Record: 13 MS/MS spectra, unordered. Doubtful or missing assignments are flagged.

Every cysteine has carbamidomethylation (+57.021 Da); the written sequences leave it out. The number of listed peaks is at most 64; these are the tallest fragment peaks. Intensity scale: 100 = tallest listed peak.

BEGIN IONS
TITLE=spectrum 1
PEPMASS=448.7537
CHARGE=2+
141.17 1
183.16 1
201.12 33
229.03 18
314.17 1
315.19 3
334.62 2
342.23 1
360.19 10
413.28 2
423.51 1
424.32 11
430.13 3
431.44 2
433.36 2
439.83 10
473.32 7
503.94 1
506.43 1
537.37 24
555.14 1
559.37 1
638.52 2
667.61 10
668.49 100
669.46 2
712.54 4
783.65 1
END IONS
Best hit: DIMLPTAK(+8.01)
Confidence: favoured, 75%
Also possible: none of these - outside chance, 25%
Measured neutral mass: 895.493 Da
What each peak is:
mz,ion
424.32,y4+
537.37,y5+
668.49,y6+
334.62,y6++
229.03,b2+
360.19,b3+
473.32,b4+
342.23,b3-H2O+
201.12,a2+
439.83,p-H2O++
669.46,y6+ M+1

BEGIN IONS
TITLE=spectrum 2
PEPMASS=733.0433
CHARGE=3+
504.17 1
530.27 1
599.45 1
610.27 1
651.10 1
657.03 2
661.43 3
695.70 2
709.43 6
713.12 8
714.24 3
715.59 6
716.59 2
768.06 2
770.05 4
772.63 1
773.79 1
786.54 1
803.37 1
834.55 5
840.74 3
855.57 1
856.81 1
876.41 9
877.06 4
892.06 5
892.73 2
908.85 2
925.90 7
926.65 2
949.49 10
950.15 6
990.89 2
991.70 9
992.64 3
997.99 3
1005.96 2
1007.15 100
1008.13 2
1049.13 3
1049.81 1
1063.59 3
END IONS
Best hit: ALDDDEIIELVDK(+8.01)SFGMLR(+10.01)
Confidence: secure, 99%
Also possible: -
Molecular formula: C83[13C]12H155N17[15N]6O33S | Protein's organism: Staphylococcus aureus | Measured neutral mass: 2196.108 Da
What each peak is:
mz,ion
770.05,y13++
834.55,y14++
892.06,y15++
949.49,y16++
1063.59,y18++
876.41,b16-NH3++ or b16-H2O++
1007.15,y17++ or b18++

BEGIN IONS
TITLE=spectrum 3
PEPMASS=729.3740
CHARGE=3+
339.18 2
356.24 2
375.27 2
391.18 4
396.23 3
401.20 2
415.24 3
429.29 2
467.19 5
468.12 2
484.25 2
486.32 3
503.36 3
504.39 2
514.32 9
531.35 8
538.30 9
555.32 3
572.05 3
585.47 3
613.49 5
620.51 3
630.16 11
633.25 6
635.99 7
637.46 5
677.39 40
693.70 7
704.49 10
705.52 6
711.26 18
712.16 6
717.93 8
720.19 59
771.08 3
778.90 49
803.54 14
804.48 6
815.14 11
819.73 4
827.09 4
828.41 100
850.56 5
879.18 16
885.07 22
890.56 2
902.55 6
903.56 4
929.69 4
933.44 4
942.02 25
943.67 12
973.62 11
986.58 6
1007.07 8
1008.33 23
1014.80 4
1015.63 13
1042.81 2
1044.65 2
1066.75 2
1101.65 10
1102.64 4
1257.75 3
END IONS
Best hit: GVFNLVNGDGAGVGNPLSEHPK(+8.01)
Confidence: secure, 99%
Also possible: -
Molecular formula: C89[13C]6H148N26[15N]2O31 | Protein's organism: Staphylococcus aureus | Measured neutral mass: 2185.100 Da
What each peak is:
mz,ion
929.69,y8+
986.58,y9+
572.05,y11++
635.99,y13++
778.90,y16++
828.41,y17++
885.07,y18++
942.02,y19++
1015.63,y20++
531.35,b5+
973.62,b10+
1044.65,b11+
1101.65,b12+
1257.75,b14+
677.39,b15-H2O++ or y20+++
1102.64,b12+ M+1

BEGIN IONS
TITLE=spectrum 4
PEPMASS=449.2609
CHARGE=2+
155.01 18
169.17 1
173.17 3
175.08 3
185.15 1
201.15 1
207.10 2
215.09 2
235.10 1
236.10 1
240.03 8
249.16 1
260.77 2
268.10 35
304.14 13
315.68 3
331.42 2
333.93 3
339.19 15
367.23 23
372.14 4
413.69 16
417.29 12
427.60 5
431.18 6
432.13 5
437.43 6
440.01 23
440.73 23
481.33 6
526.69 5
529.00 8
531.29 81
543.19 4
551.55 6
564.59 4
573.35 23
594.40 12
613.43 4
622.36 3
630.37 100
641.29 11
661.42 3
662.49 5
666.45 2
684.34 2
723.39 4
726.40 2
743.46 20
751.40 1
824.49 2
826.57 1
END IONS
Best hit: no confident match
Measured neutral mass: 896.507 Da

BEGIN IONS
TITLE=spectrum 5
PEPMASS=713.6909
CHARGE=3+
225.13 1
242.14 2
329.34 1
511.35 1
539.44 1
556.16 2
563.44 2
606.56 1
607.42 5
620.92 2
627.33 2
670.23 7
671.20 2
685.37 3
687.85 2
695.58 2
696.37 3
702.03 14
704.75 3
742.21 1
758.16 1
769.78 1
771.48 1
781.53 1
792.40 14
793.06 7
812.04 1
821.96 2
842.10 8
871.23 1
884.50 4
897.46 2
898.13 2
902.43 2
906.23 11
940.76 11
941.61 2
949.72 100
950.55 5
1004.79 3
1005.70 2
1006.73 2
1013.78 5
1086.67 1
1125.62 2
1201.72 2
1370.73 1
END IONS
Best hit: IQSQVTIEDGFENAPHAFK(+8.01)
Confidence: secure, 99%
Also possible: -
Molecular formula: C89[13C]6H143N23[15N]2O31 | Protein's organism: Staphylococcus aureus | Measured neutral mass: 2138.051 Da
What each peak is:
mz,ion
607.42,y5+
1125.62,y10+
685.37,y12++
842.10,y15++
906.23,y16++
949.72,y17++
1013.78,y18++
940.76,y17-H2O++
792.40,y7+ or y14++

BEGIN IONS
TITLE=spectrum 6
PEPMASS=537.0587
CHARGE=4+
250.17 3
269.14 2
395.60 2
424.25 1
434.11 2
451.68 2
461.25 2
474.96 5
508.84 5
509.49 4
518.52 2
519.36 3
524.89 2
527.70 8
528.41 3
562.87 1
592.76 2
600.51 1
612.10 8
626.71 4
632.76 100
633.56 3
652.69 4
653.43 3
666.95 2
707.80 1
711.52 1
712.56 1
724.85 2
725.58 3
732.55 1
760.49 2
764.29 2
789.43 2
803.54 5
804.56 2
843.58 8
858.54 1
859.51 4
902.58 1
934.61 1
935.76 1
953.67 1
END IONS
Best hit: IK(+8.01)PIGTLDDGR(+10.01)LELVHNAR(+10.01)
Confidence: favoured, 70%
Also possible: none of these - outside chance, 30%
Measured neutral mass: 2144.206 Da
What each peak is:
mz,ion
843.58,y15++
632.76,y17+++
250.17,b2+

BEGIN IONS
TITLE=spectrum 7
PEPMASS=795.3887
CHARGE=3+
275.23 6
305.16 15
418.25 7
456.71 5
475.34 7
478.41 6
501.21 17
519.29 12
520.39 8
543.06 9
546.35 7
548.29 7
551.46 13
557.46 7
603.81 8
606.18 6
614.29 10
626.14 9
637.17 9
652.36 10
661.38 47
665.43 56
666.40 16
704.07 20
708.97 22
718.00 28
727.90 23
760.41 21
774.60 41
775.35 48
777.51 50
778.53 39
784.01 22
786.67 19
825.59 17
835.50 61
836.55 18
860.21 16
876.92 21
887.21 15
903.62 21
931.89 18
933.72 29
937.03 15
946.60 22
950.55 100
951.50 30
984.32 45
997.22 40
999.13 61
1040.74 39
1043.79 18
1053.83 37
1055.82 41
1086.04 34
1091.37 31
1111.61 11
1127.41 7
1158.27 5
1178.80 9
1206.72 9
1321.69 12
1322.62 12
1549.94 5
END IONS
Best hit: (+26.02)-YDITIEKDSDDLDGLNYLAGK
Confidence: favoured, 70%
Also possible: none of these - outside chance, 30%
Measured neutral mass: 2383.144 Da
What each peak is:
mz,ion
275.23,y3+
551.46,y5+
665.43,y6+
778.53,y7+
835.50,y8+
950.55,y9+
1178.80,y11+
876.92,y16++
933.72,y17++
984.32,y18++
1040.74,y19++
305.16,b2+
418.25,b3+
519.29,b4+
546.35,b9++
1206.72,b10+
603.81,b10++
1321.69,b11+
661.38,b11++
718.00,b12++
775.35,b13++
999.13,b17++
1055.82,b18++
1091.37,b19++
760.41,y7-H2O+
501.21,b4-H2O+
614.29,b5-H2O+
652.36,b11-H2O++
708.97,b12-H2O++
666.40,y6+ M+1
836.55,y8+ M+1
951.50,y9+ M+1
1322.62,b11+ M+1

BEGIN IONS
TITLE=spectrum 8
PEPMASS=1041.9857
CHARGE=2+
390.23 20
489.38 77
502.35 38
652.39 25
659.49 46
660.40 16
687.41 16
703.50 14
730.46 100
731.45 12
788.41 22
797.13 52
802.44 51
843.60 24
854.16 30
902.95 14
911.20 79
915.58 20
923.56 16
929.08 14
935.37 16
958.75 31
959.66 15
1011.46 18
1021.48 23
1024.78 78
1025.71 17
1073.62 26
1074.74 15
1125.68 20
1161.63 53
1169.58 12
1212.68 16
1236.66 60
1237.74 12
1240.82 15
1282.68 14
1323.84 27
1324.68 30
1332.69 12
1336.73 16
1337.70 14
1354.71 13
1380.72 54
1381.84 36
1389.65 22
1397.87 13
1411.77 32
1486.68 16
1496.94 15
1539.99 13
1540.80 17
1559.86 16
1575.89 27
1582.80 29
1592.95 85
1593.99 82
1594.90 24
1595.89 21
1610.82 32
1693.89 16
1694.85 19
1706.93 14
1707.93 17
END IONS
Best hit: YVNNPN(+0.98)GSYDDIAGIVNEK
Confidence: probable, 95%
Also possible: -
Molecular formula: C90H135N23O34 | Protein's organism: Staphylococcus aureus | Measured neutral mass: 2081.957 Da
What each peak is:
mz,ion
390.23,y3+
489.38,y4+
659.49,y6+
730.46,y7+
843.60,y8+
958.75,y9+
1073.62,y10+
1236.66,y11+
1323.84,y12+
1380.72,y13+
1592.95,y15+
797.13,y15++
1706.93,y16+
854.16,y16++
911.20,y17++
703.50,b6+
1125.68,b10+
1693.89,b16+
1336.73,b12-NH3+
660.40,y6+ M+1
731.45,y7+ M+1
959.66,y9+ M+1
1074.74,y10+ M+1
1237.74,y11+ M+1
1337.70,b12-NH3+ M+1
1381.84,y13+ M+1
1593.99,y15+ M+1
1694.85,b16+ M+1
1707.93,y16+ M+1

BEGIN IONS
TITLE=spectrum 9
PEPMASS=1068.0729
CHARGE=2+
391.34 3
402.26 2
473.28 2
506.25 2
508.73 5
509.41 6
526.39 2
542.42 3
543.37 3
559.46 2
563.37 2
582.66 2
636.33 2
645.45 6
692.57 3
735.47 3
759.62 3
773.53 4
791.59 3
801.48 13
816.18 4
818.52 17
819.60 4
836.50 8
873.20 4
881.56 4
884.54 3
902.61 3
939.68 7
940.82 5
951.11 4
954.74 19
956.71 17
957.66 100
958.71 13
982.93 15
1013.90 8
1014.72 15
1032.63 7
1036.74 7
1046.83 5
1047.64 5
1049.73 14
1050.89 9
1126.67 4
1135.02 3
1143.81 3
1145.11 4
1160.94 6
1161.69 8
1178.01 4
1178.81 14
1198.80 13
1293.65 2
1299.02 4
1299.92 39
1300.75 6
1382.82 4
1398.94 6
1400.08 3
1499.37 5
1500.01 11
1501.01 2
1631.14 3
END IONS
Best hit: NIYNMTVTQIPTNK(+8.01)PVQR(+10.01)
Confidence: secure, 99%
Also possible: -
Molecular formula: C80[13C]12H153N21[15N]6O28S | Protein's organism: Staphylococcus aureus | Measured neutral mass: 2134.131 Da
What each peak is:
mz,ion
509.41,y4+
645.45,y5+
759.62,y6+
957.66,y8+
1198.80,y10+
1299.92,y11+
1398.94,y12+
1500.01,y13+
1631.14,y14+
816.18,y14++
873.20,y15++
954.74,y16++
391.34,b3+
636.33,b5+
836.50,b7+
1178.81,b10+
939.68,y8-H2O+
818.52,b7-H2O+
1161.69,b10-NH3+
940.82,y8-H2O+ M+1
958.71,y8+ M+1
1300.75,y11+ M+1
1400.08,y12+ M+1
1501.01,y13+ M+1

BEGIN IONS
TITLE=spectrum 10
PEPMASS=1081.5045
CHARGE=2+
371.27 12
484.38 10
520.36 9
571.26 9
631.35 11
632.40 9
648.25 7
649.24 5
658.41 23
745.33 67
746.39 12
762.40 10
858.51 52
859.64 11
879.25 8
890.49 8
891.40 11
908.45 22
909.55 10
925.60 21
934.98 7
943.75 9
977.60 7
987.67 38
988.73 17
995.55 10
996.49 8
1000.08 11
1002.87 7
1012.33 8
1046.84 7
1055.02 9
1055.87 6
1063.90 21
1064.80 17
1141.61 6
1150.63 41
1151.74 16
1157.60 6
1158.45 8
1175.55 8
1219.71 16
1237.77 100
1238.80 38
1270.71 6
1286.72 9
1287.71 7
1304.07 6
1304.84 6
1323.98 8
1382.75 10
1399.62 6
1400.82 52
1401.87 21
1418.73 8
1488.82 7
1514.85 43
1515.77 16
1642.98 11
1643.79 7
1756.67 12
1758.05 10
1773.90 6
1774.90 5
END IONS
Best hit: YLENQNYSYELSSSLSEK(+8.01)
Confidence: secure, 99%
Also possible: -
Molecular formula: C88[13C]6H140N20[15N]2O36 | Protein's organism: Staphylococcus aureus | Measured neutral mass: 2160.994 Da
What each peak is:
mz,ion
371.27,y3+
484.38,y4+
571.26,y5+
658.41,y6+
858.51,y8+
987.67,y9+
1150.63,y10+
1237.77,y11+
1400.82,y12+
1514.85,y13+
1642.98,y14+
1756.67,y15+
879.25,y15++
943.75,y16++
1000.08,y17++
520.36,b4+
648.25,b5+
762.40,b6+
925.60,b7+
1012.33,b8+
1175.55,b9+
1219.71,y11-H2O+
1382.75,y12-H2O+
631.35,b5-NH3+
908.45,b7-NH3+
995.55,b8-NH3+
1157.60,b9-H2O+
1158.45,b9-NH3+
1286.72,b10-H2O+
1399.62,b11-H2O+
1773.90,b15-H2O+
745.33,y7+ or b6-NH3+
859.64,y8+ M+1
909.55,b7-NH3+ M+1
988.73,y9+ M+1
996.49,b8-NH3+ M+1
1151.74,y10+ M+1
1238.80,y11+ M+1
1401.87,y12+ M+1
1515.77,y13+ M+1
1643.79,y14+ M+1

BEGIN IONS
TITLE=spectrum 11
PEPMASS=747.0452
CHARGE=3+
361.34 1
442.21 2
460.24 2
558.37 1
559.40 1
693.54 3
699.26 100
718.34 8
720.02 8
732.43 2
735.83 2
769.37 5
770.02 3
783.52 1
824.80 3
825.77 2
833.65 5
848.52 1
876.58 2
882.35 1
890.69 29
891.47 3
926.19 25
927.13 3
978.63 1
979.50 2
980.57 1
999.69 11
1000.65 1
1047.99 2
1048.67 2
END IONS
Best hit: SGPFANQVGEVQEIETDK(+8.01)FK(+8.01)
Confidence: probable, 90%
Also possible: -
Molecular formula: C86[13C]12H151N21[15N]4O34 | Protein's organism: Staphylococcus aureus | Measured neutral mass: 2238.114 Da
What each peak is:
mz,ion
769.37,y13++
833.65,y14++
890.69,y15++
926.19,y16++
999.69,y17++
699.26,y18+++
718.34,y19+++

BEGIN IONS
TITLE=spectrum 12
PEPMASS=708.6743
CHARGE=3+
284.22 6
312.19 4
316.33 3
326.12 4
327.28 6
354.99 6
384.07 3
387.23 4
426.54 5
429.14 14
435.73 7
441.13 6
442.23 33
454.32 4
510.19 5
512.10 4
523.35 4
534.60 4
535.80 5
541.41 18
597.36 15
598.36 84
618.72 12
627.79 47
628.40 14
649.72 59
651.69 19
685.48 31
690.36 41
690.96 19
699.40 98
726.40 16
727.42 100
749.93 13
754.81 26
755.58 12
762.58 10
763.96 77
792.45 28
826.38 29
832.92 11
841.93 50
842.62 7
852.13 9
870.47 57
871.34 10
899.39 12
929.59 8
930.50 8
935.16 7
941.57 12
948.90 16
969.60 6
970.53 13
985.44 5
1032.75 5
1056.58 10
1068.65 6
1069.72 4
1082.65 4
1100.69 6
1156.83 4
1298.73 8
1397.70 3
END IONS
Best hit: R(+10.01)LGFAEADPTDDVEGVDAAR(+10.01)
Confidence: secure, 99%
Also possible: -
Molecular formula: C76[13C]12H138N18[15N]8O34 | Protein's organism: Staphylococcus aureus | Measured neutral mass: 2123.001 Da
What each peak is:
mz,ion
327.28,y3+
442.23,y4+
541.41,y5+
598.36,y6+
727.42,y7+
826.38,y8+
941.57,y9+
1056.58,y10+
627.79,y12++
685.48,y13++
870.47,b8+
435.73,b8++
1068.65,b10+
1298.73,b12+
649.72,b12++
1397.70,b13+
699.40,b13++
763.96,b14++
792.45,b15++
841.93,b16++
899.39,b17++
935.16,b18++
523.35,y5-H2O+
690.36,b13-H2O++
754.81,b14-H2O++
832.92,b16-H2O++
970.53,b19++ or y19-H2O++
871.34,b8+ M+1
1069.72,b10+ M+1

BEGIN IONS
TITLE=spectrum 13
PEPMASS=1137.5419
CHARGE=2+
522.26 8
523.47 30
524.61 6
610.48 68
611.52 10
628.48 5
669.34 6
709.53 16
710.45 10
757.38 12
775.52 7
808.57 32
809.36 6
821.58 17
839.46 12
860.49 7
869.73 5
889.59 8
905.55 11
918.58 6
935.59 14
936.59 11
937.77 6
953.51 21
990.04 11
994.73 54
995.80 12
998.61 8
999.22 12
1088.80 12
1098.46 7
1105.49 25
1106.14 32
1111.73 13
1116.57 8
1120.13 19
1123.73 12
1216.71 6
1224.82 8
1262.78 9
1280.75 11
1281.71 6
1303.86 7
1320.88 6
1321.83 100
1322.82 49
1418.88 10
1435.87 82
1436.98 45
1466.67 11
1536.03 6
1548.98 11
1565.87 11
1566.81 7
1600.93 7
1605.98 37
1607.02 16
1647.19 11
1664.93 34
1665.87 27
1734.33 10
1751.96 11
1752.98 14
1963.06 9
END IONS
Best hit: M(+15.99)MGEGFGINPTEGEVVSPIAGR(+10.01)
Confidence: uncertain, 50%
Also possible: MM(+15.99)GEGFGINPTEGEVVSPIAGR(+10.01) - uncertain, 45%
Measured neutral mass: 2273.069 Da
What each peak is (best match):
mz,ion
523.47,y5+
610.48,y6+
709.53,y7+
808.57,y8+
994.73,y10+
1123.73,y11+
1224.82,y12+
1321.83,y13+
1435.87,y14+
1548.98,y15+
1605.98,y16+
1752.98,y17+
905.55,y18++
998.61,y20++
522.26,b5+
669.34,b6+
839.46,b8+
953.51,b9+
1280.75,b12+
1466.67,b14+
1565.87,b15+
1664.93,b16+
1751.96,b17+
1303.86,y13-H2O+
1418.88,y14-NH3+
821.58,b8-H2O+
935.59,b9-H2O+
524.61,y5+ M+1
611.52,y6+ M+1
710.45,y7+ M+1
995.80,y10+ M+1
1281.71,b12+ M+1
1322.82,y13+ M+1
1436.98,y14+ M+1
1566.81,b15+ M+1
1607.02,y16+ M+1
1665.87,b16+ M+1

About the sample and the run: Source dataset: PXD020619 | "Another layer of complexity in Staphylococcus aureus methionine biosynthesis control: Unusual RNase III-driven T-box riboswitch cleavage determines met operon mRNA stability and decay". Sample source (organism): Staphylococcus aureus subsp. aureus str. Newman. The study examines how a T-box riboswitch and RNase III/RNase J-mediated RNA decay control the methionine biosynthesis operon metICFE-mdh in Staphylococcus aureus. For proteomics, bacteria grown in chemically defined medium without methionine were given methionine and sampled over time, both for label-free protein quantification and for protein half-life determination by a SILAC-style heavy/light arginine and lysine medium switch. Cleaved with trypsin. Low-resolution MS/MS; allow 0.5 m/z on fragment masses.